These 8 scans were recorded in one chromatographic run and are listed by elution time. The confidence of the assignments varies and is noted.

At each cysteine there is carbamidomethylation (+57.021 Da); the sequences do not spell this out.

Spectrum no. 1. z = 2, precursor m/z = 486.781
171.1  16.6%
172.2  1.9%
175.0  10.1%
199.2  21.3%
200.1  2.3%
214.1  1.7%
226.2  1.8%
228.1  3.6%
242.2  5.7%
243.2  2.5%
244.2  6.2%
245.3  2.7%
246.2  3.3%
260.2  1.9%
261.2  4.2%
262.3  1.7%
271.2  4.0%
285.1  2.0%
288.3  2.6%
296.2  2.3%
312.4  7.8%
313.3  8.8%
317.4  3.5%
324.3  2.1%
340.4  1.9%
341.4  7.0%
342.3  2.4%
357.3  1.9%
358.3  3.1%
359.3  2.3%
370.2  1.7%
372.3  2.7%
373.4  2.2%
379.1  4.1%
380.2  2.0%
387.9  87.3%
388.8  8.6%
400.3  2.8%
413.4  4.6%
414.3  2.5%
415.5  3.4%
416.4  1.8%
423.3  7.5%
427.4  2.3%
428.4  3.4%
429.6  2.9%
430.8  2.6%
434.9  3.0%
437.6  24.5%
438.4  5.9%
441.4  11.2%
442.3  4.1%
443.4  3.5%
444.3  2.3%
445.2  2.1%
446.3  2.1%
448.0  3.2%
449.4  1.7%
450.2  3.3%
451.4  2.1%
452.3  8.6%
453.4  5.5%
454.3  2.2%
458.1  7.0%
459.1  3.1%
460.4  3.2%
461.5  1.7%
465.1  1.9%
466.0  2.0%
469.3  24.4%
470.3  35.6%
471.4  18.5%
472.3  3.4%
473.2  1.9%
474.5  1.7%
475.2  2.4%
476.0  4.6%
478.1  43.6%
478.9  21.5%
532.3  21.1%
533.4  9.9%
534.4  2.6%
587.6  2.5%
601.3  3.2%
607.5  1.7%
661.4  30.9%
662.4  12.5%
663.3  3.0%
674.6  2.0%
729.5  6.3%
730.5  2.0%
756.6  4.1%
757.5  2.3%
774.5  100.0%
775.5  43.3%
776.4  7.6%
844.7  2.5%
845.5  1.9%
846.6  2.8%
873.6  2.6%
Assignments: 244.2 y2, 372.3 y3, 532.3 y4, 661.4 y5, 774.5 y6, 387.9 y6²⁺, 873.6 y7, 437.6 y7²⁺, 199.2 b2, 441.4 b4, 601.3 b5, 729.5 b6, 423.3 b4-H2O, 171.1 a2, 478.1 prec-H2O²⁺, 442.3 b4 isotope, 533.4 y4 isotope, 662.4 y5 isotope, 730.5 b6 isotope, 775.5 y6 isotope
Putative peptide: VVIECKPK, secure
Formula: C43H77N11O12S

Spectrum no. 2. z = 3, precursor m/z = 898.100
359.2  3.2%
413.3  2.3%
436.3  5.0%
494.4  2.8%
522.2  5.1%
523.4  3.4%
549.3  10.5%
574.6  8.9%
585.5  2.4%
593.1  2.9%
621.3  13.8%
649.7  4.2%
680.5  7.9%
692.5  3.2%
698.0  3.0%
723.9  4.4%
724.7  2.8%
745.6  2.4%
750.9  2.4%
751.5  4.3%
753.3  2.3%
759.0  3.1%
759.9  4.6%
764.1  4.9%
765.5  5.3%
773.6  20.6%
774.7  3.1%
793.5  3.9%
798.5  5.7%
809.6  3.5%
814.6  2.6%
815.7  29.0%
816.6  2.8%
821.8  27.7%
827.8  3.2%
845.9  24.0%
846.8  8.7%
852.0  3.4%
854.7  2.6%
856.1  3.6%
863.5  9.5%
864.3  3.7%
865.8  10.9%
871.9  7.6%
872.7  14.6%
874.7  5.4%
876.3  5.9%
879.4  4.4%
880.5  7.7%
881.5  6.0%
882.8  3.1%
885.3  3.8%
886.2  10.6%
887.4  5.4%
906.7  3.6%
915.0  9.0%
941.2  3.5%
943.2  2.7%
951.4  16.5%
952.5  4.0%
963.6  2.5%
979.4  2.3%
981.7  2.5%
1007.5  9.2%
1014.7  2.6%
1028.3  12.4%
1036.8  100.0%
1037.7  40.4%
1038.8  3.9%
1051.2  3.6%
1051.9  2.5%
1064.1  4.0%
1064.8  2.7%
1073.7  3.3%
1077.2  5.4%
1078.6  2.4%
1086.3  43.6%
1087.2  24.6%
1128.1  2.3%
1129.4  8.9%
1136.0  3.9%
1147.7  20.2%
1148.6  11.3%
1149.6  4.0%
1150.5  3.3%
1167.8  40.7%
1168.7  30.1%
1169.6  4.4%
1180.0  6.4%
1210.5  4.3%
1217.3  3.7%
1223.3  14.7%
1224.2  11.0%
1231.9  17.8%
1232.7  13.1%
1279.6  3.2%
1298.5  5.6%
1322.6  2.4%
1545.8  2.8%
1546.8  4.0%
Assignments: 436.3 y3, 549.3 y4, 751.5 y6, 880.5 y7, 951.4 y8, 1147.7 y10, 574.6 y10²⁺, 814.6 y14²⁺, 1036.8 y19²⁺, 1086.3 y20²⁺, 1167.8 y21²⁺, 1231.9 y22²⁺, 359.2 b3, 522.2 b4, 621.3 b5, 863.5 b8, 1545.8 b14, 773.6 b14²⁺, 1007.5 b19²⁺, 1129.4 b21²⁺, 815.7 y22-H2O³⁺ or y22-NH3³⁺, 821.8 b15²⁺ or y22³⁺, 864.3 b8 isotope, 952.5 y8 isotope, 1148.6 y10 isotope
Putative peptide: VMQYVNGATTTHQ(deam)LPVAEAMLTCR, favoured; alternatively VMQYVN(deam)GATTTHQLPVAEAMLTCR, outside chance

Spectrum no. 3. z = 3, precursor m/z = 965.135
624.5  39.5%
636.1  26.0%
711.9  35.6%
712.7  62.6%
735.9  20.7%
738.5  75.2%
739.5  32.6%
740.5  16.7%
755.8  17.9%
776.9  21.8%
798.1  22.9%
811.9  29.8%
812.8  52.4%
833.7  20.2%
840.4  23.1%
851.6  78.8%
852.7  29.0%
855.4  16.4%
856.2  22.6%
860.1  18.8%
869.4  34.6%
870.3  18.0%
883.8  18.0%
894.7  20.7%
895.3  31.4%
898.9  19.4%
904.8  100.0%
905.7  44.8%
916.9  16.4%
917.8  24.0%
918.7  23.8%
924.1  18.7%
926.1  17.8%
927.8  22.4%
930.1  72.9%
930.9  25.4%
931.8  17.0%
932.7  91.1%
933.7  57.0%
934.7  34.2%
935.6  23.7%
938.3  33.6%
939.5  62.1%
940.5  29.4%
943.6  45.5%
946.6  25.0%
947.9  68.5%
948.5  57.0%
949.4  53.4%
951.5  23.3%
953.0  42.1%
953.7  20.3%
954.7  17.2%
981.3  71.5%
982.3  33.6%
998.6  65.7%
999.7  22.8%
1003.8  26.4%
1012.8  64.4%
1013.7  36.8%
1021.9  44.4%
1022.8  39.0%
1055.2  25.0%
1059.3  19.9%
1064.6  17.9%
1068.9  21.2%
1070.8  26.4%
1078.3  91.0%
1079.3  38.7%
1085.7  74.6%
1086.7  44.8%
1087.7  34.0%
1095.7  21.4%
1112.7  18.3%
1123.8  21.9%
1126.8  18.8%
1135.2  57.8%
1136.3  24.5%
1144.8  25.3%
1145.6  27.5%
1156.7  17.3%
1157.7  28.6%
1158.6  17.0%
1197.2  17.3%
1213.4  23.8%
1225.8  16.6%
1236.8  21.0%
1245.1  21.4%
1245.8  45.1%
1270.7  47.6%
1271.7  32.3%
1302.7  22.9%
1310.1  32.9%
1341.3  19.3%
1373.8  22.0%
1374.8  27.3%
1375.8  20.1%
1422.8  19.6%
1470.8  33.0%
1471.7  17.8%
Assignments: 624.5 y5, 738.5 y6, 851.6 y7, 998.6 y8, 1085.7 y9, 1156.7 y10, 932.7 b9, 1144.8 b11, 948.5 b18²⁺, 1245.8 b23²⁺, 1310.1 b24²⁺, 1126.8 b21-H2O²⁺ or b11-H2O, 739.5 y6 isotope, 852.7 y7 isotope, 933.7 b9 isotope, 999.7 y8 isotope, 1086.7 y9 isotope
Putative peptide: VHLTPVEGVPDSDYIN(deam)ASFINGYQEK, uncertain; alternatively VHLTPVEGVPDSDYINASFIN(deam)GYQEK, outside chance

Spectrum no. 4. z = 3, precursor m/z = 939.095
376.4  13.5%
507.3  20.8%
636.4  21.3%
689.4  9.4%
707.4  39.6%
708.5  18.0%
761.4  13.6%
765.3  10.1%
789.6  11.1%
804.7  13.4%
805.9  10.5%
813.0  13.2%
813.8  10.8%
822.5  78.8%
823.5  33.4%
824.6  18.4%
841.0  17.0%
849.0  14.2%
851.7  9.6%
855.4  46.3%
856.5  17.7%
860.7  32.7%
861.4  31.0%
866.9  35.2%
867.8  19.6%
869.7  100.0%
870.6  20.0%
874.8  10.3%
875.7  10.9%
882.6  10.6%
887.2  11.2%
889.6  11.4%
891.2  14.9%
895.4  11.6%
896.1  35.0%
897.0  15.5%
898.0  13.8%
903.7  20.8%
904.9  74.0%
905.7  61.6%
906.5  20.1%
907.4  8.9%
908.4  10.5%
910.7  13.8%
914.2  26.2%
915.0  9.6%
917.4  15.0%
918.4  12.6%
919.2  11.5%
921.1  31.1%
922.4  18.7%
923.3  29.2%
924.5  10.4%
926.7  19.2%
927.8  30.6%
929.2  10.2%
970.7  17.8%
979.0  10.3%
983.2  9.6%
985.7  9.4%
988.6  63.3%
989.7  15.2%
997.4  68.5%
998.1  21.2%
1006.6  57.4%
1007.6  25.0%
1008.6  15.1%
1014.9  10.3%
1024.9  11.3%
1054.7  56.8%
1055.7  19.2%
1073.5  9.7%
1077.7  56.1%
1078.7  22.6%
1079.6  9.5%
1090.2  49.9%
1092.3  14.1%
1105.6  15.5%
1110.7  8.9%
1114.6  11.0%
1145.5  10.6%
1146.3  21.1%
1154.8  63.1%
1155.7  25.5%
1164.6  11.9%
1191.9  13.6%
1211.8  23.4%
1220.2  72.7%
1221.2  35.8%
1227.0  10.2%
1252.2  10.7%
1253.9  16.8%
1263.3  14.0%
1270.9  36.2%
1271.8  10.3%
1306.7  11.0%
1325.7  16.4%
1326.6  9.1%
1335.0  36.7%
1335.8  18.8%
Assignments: 376.4 y3, 507.3 y4, 636.4 y5, 707.4 y6, 822.5 y7, 1006.6 y9, 1077.7 y10, 866.9 y25³⁺, 813.0 b16²⁺, 869.7 b17²⁺, 904.9 b18²⁺, 997.4 b20²⁺, 1054.7 b21²⁺, 1090.2 b22²⁺, 1154.8 b23²⁺, 1220.2 b24²⁺, 1270.9 b25²⁺, 1335.0 b26²⁺, 689.4 y6-H2O, 896.1 b18-H2O²⁺, 917.4 y17²⁺ or y8-H2O, 708.5 y6 isotope, 823.5 y7 isotope, 1007.6 y9 isotope, 1078.7 y10 isotope
Putative peptide: SEPSSPDHGSSAIEQDLAALDAEMTQK selected as M+1, favoured; alternatively SEPSSPDHGSSAIEQ(deam)DLAALDAEMTQK, outside chance

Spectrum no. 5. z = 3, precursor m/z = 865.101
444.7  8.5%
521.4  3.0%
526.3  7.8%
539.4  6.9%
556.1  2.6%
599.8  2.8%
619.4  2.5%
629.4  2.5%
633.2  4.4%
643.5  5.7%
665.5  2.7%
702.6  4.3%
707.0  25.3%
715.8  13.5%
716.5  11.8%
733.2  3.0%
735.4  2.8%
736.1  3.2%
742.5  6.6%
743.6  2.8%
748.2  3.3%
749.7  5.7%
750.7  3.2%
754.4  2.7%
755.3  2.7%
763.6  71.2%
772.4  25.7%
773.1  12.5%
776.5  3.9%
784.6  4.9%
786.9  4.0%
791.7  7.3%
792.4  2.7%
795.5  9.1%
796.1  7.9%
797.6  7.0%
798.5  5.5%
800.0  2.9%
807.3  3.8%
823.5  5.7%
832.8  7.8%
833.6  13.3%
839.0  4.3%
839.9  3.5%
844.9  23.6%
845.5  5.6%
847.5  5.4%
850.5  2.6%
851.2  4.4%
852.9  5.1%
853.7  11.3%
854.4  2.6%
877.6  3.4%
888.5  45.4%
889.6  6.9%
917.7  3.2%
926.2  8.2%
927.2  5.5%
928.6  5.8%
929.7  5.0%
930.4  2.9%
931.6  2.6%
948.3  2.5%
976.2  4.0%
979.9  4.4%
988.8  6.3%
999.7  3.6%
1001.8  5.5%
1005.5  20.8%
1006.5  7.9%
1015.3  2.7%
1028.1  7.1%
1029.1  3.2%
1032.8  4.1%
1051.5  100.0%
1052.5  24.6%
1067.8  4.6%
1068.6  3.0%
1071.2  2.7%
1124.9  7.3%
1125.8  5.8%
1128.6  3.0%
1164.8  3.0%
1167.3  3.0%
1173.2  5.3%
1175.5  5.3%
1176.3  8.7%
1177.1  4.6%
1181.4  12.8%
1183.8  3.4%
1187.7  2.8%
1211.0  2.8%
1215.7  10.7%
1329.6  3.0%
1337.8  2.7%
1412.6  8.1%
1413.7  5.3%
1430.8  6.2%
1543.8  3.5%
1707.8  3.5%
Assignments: 643.5 y6, 742.5 y7, 928.6 y8, 999.7 y9, 629.4 y11²⁺, 1028.1 y18²⁺, 1176.3 y21²⁺, 539.4 b5, 833.6 b15²⁺, 926.2 b16²⁺, 1181.4 b21²⁺, 716.5 b7-NH3, 743.6 y7 isotope
Putative peptide: KLPEAPPSEEEEQ(deam)EAWVNALLGR, favoured; alternatively KLPEAPPSEEEEQEAWVNALLGR selected as M+1, outside chance

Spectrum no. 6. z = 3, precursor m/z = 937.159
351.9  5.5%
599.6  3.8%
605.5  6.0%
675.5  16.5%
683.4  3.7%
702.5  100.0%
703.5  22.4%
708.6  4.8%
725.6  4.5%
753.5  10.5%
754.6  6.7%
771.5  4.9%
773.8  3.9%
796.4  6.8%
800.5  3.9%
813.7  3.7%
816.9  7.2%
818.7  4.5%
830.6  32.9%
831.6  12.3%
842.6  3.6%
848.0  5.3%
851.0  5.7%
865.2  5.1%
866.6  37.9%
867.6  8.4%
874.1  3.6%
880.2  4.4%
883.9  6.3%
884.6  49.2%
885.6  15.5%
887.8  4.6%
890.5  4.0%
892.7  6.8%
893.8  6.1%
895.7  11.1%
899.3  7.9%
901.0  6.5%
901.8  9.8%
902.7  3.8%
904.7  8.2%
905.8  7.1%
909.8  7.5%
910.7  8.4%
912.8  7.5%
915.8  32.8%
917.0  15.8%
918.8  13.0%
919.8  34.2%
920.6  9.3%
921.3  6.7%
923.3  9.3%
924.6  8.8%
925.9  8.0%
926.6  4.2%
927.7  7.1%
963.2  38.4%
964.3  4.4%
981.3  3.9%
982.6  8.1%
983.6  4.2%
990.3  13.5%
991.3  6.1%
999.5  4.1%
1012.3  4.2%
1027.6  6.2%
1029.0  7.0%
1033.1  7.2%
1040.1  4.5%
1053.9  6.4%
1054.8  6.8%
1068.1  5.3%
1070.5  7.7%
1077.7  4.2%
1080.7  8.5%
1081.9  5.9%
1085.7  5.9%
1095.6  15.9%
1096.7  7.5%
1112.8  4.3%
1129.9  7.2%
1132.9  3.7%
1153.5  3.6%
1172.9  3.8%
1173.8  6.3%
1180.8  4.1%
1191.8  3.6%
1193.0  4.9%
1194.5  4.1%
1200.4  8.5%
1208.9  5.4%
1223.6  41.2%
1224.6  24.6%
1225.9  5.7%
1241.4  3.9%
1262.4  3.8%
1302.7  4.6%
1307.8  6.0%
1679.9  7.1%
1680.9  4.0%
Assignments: 605.5 y5, 702.5 y6, 830.6 y7, 865.2 y15²⁺, 963.2 y17²⁺, 599.6 b6, 884.6 b9, 1080.7 b11, 1208.9 b12, 1307.8 b13, 1679.9 b17, 990.3 b19²⁺, 926.6 y8-NH3, 866.6 b9-H2O, 924.6 b18-H2O²⁺, 1180.8 a12, 703.5 y6 isotope, 831.6 y7 isotope, 867.6 b9-H2O isotope, 885.6 b9 isotope, 1081.9 b11 isotope, 1680.9 b17 isotope
Putative peptide: ISILGDEGVPVQVDGEAWIQPPGYIR selected as M+1, secure
Formula: C128H198N32O39

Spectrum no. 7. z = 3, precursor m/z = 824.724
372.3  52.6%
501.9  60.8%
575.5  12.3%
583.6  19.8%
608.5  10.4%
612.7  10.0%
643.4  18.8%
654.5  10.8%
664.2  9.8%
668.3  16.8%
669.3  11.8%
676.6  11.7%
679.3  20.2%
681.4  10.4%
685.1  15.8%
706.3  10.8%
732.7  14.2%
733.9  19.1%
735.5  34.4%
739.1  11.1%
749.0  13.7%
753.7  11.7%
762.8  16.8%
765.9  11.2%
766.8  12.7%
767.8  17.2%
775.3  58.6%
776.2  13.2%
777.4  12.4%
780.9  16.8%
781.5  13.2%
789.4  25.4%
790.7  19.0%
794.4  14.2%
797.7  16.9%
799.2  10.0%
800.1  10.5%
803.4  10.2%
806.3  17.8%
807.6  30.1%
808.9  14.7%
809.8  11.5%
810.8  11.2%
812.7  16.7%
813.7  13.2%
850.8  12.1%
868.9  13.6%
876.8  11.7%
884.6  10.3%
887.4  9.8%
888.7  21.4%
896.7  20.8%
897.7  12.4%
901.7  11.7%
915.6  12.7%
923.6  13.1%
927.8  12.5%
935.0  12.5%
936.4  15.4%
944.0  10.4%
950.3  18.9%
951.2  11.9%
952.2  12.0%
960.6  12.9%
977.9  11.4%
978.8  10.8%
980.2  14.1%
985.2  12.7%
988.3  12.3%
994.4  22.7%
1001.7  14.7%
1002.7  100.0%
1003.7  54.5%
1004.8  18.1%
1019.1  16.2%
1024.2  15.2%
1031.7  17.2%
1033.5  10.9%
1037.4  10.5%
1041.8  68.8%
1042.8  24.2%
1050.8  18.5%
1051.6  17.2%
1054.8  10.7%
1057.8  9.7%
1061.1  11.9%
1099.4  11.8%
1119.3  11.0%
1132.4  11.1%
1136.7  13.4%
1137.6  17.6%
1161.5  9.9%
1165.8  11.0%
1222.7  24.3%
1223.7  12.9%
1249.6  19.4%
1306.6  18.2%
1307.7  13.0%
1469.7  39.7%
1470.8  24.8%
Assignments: 372.3 y3, 643.4 y6, 790.7 y7, 1002.7 y9, 501.9 y9²⁺, 1222.7 y11, 668.3 y12²⁺, 775.3 y14²⁺, 794.4 b7, 1249.6 b11, 1306.6 b12, 1469.7 b13, 735.5 b13²⁺, 1050.8 b19²⁺, 664.2 b6-NH3, 1041.8 b19-H2O²⁺, 1003.7 y9 isotope, 1223.7 y11 isotope, 1307.7 b12 isotope, 1470.8 b13 isotope
Putative peptide: GCDSNFIENVLGYPDFASIPQK selected as M+1, probable
Formula: C110H163N27O36S

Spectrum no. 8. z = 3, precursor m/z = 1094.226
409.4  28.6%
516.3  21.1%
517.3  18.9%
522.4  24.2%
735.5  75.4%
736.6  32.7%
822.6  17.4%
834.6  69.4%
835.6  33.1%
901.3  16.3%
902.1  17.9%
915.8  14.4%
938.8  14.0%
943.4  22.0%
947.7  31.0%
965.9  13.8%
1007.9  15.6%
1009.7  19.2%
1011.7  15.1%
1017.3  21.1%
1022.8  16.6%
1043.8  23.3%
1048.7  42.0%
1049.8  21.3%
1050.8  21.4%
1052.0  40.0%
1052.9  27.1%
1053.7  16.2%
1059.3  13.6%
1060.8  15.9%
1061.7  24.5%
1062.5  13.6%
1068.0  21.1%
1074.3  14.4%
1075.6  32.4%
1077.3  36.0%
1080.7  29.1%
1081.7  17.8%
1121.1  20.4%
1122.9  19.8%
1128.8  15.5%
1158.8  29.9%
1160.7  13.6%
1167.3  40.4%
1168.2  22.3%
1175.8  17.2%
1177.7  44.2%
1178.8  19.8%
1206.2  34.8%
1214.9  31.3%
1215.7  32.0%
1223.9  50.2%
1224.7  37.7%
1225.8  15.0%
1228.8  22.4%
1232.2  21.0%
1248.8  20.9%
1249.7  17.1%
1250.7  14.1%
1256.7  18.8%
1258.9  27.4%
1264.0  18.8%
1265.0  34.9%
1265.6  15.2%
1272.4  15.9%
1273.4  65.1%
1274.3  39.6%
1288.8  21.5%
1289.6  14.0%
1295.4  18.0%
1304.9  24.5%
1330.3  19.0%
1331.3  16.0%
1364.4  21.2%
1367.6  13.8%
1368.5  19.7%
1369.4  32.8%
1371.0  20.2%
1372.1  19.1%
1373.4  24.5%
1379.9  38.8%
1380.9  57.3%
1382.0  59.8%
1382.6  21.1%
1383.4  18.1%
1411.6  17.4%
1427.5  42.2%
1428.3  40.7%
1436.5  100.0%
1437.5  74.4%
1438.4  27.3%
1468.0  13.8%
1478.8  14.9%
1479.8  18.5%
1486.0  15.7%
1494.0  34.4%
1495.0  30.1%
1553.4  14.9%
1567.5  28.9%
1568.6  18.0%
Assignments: 409.4 y3, 522.4 y4, 735.5 y6, 834.6 y7, 947.7 y8, 1048.7 y9, 1177.7 y10, 1248.8 y11, 1478.8 y13, 965.9 y17²⁺, 1052.0 b19²⁺, 1167.3 b21²⁺, 1223.9 b22²⁺, 1273.4 b23²⁺, 1330.3 b24²⁺, 1379.9 b25²⁺, 1436.5 b26²⁺, 1494.0 b27²⁺, 1567.5 b28²⁺, 1160.7 y10-NH3, 1214.9 b22-H2O²⁺, 736.6 y6 isotope, 835.6 y7 isotope, 1049.8 y9 isotope, 1178.8 y10 isotope, 1249.7 y11 isotope
Putative peptide: IALLTHCQALTQACGYTEAETIVNVLDFK selected as M+1, probable
Formula: C144H231N37O46S2

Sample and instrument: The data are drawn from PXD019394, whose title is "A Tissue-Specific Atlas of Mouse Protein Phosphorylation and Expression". The biological source of the sample is Mus musculus. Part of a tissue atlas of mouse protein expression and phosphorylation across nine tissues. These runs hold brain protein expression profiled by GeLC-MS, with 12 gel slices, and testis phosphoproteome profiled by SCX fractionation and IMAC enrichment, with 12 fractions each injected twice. Conditions of this sample: run type: fraction series; material: brain; extract: whole proteome, in-gel tryptic digest; fraction: 4. Digestion of the proteins employed trypsin. These are CID spectra acquired on LTQ Orbitrap. Expect fragment mass errors of up to 0.5 m/z.